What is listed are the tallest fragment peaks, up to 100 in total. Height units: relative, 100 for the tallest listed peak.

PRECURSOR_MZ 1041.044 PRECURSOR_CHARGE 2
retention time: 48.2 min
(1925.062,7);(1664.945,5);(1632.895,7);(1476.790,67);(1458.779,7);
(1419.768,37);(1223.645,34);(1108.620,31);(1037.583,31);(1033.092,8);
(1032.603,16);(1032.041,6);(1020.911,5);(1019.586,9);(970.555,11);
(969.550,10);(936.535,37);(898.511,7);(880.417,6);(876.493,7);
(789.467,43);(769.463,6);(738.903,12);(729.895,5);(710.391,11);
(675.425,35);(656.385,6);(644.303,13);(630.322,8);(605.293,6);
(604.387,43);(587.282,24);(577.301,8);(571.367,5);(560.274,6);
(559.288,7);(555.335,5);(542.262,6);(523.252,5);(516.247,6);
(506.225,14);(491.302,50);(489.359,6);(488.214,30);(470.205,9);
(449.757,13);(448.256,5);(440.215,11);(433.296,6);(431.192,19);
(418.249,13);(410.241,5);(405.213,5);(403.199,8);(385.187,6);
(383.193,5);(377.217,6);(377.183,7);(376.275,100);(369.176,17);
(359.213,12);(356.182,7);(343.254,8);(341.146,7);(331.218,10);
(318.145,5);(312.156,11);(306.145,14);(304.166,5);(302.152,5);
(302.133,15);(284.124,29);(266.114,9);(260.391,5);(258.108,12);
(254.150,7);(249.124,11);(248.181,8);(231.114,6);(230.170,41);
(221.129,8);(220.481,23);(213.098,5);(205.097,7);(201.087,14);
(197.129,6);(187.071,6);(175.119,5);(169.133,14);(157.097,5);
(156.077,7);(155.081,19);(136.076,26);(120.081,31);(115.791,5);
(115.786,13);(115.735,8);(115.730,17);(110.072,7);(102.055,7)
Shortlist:
1) EATFGVGPVDATFNAIDK(tmt) (prob. 99%)
Molecular formula: C91[13C]4H146N21[15N]O30
Monoisotopic mass: 2080.0680 Da
Explained intensity: 68%
Cleavages seen: 14 of 17
Taxon: Oceanidesulfovibrio marinus
Precursor neutral mass: 2080.073 Da
Stretches of unproven order: E1-A2, F4-G5, P8-V9
Fragment assignments: a1 (102.055), imm F (120.081), internal GP (155.081), internal GV (157.097), internal PV-CO (169.133), internal DA (187.071), internal PV (197.129), b2 (201.087), internal FG (205.097), internal TF-CO (221.129), cleaved tag (230.170), internal TF-H2O (231.114), internal TF (249.124), internal VGP (254.150), b3-H2O (284.124), b3 (302.133), internal FGV (304.166), internal TFG (306.145), internal PVD (312.156), internal GPVD (369.176), y1 (376.275), internal ATFG (377.183), internal PVDA (383.193), internal TFGV (405.213), b4-H2O (431.192), b5-H2O (488.214), y2 (491.302), b5 (506.225), a6 (577.301), b6-H2O (587.282), y3 (604.387), b6 (605.293), b7-H2O (644.303), y4 (675.425), y11^2 (710.391), y12-H2O^2 (729.895), y12^2 (738.903), y5 (789.467), y6 (936.535), parent-H2O^2 (1032.041), y7 (1037.583), y8 (1108.620), y9 (1223.645), y11 (1419.768), y12-H2O (1458.779), y12 (1476.790)

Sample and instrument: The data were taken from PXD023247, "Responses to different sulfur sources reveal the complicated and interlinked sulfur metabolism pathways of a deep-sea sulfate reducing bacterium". The sample derives from Oceanidesulfovibrio marinus. The sample: run type: fraction series; strain: CS1; material: cells. Protein cleavage by trypsin. Which instrument and fragmentation? Q Exactive Plus and HCD.